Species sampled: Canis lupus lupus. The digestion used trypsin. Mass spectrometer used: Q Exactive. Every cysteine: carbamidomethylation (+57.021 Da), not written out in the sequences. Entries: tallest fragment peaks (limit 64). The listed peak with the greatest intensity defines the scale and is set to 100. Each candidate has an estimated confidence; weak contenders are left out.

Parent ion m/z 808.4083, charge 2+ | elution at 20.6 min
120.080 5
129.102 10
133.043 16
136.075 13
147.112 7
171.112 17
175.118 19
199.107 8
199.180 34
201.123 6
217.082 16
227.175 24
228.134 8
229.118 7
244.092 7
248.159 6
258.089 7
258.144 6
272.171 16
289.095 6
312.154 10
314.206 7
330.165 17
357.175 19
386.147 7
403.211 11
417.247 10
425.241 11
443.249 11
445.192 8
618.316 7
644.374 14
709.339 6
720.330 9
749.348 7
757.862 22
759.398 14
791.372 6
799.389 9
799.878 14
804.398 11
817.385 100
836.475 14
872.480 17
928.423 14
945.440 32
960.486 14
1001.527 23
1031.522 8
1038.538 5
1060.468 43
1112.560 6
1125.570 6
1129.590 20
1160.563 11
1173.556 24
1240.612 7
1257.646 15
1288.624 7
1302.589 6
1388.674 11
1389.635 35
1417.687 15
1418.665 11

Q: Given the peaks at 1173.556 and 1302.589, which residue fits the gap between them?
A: That is a gap of 129.033, so it matches glutamate (E) (residue mass 129.043).

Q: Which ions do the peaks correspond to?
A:
817.385 → y7
1060.468 → y9
1389.635 → y12
199.180 → a2
945.440 → y8
1173.556 → y10
227.175 → b2
175.118 → y1
357.175 → internal-LDQ
330.165 → internal-LSE
217.082 → internal-SE
272.171 → y2
928.423 → y8-17
403.211 → y3
443.249 → b4
425.241 → b4-18
312.154 → internal-LSE-18
799.389 → parent-18^2
720.330 → y6
445.192 → internal-SELD
244.092 → internal-DQ
229.118 → internal-LD
314.206 → b3
201.123 → internal-LS
1302.589 → y11

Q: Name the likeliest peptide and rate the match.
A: LLSELDQPSTEMPR
ID confidence: 90%